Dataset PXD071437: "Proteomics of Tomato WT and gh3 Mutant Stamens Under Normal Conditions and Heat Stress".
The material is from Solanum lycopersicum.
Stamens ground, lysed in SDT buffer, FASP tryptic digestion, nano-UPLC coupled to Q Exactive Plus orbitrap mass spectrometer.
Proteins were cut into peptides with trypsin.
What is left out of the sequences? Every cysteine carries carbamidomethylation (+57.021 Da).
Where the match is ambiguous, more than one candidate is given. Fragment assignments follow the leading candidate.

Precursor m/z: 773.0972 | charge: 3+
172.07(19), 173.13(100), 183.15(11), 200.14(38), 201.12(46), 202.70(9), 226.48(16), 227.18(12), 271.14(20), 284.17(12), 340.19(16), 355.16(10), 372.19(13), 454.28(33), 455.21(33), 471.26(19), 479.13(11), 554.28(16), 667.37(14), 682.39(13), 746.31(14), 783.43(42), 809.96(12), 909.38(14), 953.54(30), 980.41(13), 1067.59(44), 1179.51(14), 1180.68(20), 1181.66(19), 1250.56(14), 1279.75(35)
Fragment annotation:
284.17  y2 +HK
454.28  y4 +GL
682.39  y6 +LD
783.43  y7 +T
953.54  y9 +GI
1067.59  y10 +N
1180.68  y11 +I
1279.75  y12 +V
809.96  y15^2 +PLE
201.12  b2 +SL
372.19  b4 +GN
471.26  b5 +V
355.16  b4-NH3
173.13  a2
172.07  int(GN)
271.14  int(GNV)
340.19  int(PLE)
455.21  int(DPLE)
Putative peptide: SLGNVIDPLEVINGITLDGLHK
Confidence: 0.99
Modifications: none
Theoretical neutral mass: 2316.2689 Da
Mass error: +0.4 ppm
Share of listed intensity explained: 71%
Bonds covered: 12 of 21
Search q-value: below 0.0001
Species: Solanum lycopersicum
Neutral mass: 2316.270 Da
Residues whose order the peaks leave open: S1-L2, G3-N4, I6-D7, P8-E10, G14-I15, L17-D18, G19-L20, H21-K22